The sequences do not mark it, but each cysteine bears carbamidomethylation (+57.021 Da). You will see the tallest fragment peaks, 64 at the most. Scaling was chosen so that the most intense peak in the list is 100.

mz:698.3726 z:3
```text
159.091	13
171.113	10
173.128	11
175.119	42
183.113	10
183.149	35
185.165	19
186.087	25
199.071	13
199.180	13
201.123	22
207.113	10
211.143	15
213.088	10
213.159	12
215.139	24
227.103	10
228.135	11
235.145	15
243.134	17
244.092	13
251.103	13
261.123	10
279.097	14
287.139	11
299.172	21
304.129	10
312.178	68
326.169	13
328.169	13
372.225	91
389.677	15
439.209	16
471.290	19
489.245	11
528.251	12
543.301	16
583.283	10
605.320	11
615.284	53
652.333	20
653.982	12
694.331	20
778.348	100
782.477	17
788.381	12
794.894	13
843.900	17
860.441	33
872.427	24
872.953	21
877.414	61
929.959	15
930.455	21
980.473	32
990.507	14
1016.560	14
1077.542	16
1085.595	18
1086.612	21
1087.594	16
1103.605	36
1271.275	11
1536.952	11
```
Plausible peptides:
#1 ANILKELYASIVYSTDHR, 99%
PTMs: none | Elemental formula: C94H149N25O29 | Calculated monoisotopic mass: 2092.0953 Da | Precursor mass error: +0.3 ppm | Explained intensity: 49% | Bond coverage: 11 of 17 | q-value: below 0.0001 | Taxon: Aquifex aeolicus | Neutral mass: 2092.096 Da | Order taken from the database: A1-N2, L4-L7, Y8-A9, T15-D16
Fragment ions:
ion	m/z
y_1	175.12
y_2	312.18
y_4	528.25
y_5	615.28
y_6	778.35
y_6^2	389.68
y_7	877.41
y_7^2	439.21
y_8	990.51
y_9	1077.54
b_2	186.09
b_3	299.17
b_7	782.48
b_10	1103.61
b_10-H2O	1085.60
b_10-H2O^2	543.30
internal SI-CO	173.13
internal SI-H2O	183.11
internal IV-CO	185.17
internal SI	201.12
internal IV	213.16
internal EL-CO	215.14
internal NI	228.14
internal EL	243.13
internal YS	251.10

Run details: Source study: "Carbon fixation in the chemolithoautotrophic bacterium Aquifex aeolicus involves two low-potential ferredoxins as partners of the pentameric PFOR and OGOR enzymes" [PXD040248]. Sample source (organism): Aquifex aeolicus. Sample details: strain: VF5; material: cells; medium: SME mineral medium with H2/CO2 and thiosulfate; time: late exponential phase; extract: soluble fraction. Protein cleavage by trypsin. The mass spectrometer used was Q Exactive, with HCD as the fragmentation method.